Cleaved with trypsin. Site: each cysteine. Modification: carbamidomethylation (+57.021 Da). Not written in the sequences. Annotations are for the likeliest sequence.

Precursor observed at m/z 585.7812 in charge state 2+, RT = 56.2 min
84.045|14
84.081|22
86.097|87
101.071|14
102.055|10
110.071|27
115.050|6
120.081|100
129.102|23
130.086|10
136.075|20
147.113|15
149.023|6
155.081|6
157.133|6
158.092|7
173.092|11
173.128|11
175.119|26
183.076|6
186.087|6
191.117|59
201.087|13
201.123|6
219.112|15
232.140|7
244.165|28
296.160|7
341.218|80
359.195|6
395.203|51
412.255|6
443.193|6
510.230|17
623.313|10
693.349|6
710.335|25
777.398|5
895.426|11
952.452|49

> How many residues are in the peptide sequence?
11 residues.

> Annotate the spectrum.
84.045 Imm-Q-NH3; 86.097 Imm-L/I; 101.071 Imm-Q; 115.050 int(GG); 120.081 Imm-F; 136.075 Imm-Y; 158.092 y1-NH3; 173.128 int(SI-CO); 175.119 y1; 186.087 int(GQ); 191.117 a2; 201.123 int(SI); 219.112 b2; 232.140 y2; 395.203 y3; 510.230 y4; 623.313 y5; 895.426 y8; 952.452 y9

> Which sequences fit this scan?
AFGGQSIDYGR
Certainty: 0.99

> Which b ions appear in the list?
b2.